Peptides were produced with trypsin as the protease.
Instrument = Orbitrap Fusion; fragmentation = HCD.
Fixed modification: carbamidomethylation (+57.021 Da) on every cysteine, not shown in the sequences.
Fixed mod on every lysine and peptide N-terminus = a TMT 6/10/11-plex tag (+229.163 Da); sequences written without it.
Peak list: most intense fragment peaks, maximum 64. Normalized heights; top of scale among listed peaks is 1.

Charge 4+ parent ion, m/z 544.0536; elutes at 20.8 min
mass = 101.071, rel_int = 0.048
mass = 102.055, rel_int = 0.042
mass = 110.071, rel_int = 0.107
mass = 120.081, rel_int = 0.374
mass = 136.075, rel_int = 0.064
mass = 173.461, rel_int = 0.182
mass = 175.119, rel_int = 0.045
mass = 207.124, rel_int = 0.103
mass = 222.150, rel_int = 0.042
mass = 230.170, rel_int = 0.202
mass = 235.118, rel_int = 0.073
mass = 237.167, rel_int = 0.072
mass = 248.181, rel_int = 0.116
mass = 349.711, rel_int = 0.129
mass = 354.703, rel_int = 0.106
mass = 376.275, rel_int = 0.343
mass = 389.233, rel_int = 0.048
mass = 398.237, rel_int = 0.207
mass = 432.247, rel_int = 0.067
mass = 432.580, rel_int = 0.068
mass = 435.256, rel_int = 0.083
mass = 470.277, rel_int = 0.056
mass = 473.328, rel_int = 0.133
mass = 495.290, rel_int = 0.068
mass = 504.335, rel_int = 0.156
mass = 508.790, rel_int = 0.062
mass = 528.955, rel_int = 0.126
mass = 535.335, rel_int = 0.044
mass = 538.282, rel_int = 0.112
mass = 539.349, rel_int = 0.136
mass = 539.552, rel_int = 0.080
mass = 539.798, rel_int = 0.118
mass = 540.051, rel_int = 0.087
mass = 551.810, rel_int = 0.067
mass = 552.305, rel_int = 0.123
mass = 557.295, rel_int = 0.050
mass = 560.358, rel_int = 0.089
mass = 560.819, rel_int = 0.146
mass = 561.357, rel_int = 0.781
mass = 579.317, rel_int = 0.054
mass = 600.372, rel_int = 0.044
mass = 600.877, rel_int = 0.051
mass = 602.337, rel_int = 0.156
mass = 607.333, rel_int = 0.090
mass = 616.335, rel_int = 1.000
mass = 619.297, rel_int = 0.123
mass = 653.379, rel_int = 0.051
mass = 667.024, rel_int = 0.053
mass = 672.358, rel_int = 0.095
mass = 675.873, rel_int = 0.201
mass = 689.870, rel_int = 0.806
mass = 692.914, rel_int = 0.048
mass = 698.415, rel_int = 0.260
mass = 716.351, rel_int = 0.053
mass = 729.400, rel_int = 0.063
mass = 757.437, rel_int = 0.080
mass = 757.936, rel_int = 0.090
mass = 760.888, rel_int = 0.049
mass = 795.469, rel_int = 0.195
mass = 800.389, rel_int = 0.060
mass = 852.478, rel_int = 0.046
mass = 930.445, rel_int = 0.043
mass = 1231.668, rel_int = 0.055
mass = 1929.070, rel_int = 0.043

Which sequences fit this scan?
GRLPSEFSQFPHGQK [confident]

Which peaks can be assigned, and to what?
101.071 (Imm-Q) | 102.055 (Imm-E) | 110.071 (Imm-H) | 120.081 (Imm-F) | 207.124 (int. PH-CO) | 222.150 (b2 2+) | 230.170 (whole tag) | 235.118 (int. PH) | 349.711 (y4 2+) | 376.275 (y1) | 398.237 (y5 2+) | 435.256 (b6 2+) | 504.335 (y2) | 508.790 (b7 2+) | 538.282 (b12 3+) | 539.349 (b3-NH3) | 539.552 (prec-H2O 4+) | 539.798 (prec-NH3 4+) | 540.051 (prec-NH3 4+ isotope) | 552.305 (b8 2+) | 557.295 (b13 3+) | 561.357 (y3) | 579.317 (y8 2+) | 607.333 (b9-H2O 2+) | 616.335 (b9 2+) | 689.870 (b10 2+) | 698.415 (y4) | 760.888 (y11 2+) | 795.469 (y5) | 852.478 (b6-NH3) | 1231.668 (b9)

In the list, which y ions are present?
y1, y2, y3, y4, y5, y8 and y11.

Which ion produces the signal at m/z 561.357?
m/z 561.357 is labelled y3, which refers to the last 3 residues (GQK), charge 1+.